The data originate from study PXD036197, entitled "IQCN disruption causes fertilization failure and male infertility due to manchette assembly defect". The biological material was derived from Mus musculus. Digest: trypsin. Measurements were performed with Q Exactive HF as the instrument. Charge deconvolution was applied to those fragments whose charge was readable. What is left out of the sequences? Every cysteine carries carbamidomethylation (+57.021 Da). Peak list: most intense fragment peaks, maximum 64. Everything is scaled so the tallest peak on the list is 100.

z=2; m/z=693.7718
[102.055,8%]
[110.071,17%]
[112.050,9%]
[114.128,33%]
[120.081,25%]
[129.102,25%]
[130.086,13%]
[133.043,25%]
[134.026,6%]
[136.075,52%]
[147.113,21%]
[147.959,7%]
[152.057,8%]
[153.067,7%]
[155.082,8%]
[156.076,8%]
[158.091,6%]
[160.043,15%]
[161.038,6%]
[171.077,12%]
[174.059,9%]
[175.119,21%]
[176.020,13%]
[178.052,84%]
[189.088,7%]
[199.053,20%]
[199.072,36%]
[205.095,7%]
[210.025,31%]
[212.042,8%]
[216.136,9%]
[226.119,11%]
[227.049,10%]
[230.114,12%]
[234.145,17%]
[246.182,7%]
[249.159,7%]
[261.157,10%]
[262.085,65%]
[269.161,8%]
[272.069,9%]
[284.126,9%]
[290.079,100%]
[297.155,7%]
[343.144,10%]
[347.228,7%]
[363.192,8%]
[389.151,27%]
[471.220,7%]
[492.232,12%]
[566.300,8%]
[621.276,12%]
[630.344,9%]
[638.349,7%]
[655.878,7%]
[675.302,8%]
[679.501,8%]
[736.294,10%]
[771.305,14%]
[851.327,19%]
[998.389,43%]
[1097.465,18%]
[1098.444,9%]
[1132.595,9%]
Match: CEVFDDEEESK 0.99
Formula: C56H83N13O26S; Share of listed intensity explained: 43%; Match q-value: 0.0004; Protein's organism: Mus musculus; Neutral mass: 1385.529 Da
Ion assignments:
[102.055,8%] imm(E)
[110.071,17%] ?
[112.050,9%] ?
[114.128,33%] ?
[120.081,25%] imm(F)
[129.102,25%] y1-H2O
[130.086,13%] y1-NH3
[133.043,25%] a1
[134.026,6%] ?
[136.075,52%] ?
[147.113,21%] y1
[147.959,7%] ?
[152.057,8%] ?
[153.067,7%] ?
[155.082,8%] ?
[156.076,8%] ?
[158.091,6%] ?
[160.043,15%] ?
[161.038,6%] ?
[171.077,12%] ?
[174.059,9%] ?
[175.119,21%] ?
[176.020,13%] ?
[178.052,84%] ?
[189.088,7%] ?
[199.053,20%] ?
[199.072,36%] ?
[205.095,7%] ?
[210.025,31%] ?
[212.042,8%] ?
[216.136,9%] y2-H2O
[226.119,11%] ?
[227.049,10%] ?
[230.114,12%] ?
[234.145,17%] y2
[246.182,7%] ?
[249.159,7%] ?
[261.157,10%] ?
[262.085,65%] a2
[269.161,8%] ?
[272.069,9%] b2-H2O
[284.126,9%] ?
[290.079,100%] b2
[297.155,7%] ?
[343.144,10%] ?
[347.228,7%] ?
[363.192,8%] y3
[389.151,27%] b3
[471.220,7%] ?
[492.232,12%] y4
[566.300,8%] ?
[621.276,12%] y5
[630.344,9%] ?
[638.349,7%] ?
[655.878,7%] ?
[675.302,8%] ?
[679.501,8%] ?
[736.294,10%] y6
[771.305,14%] ?
[851.327,19%] y7
[998.389,43%] y8
[1097.465,18%] y9
[1098.444,9%] ?
[1132.595,9%] ?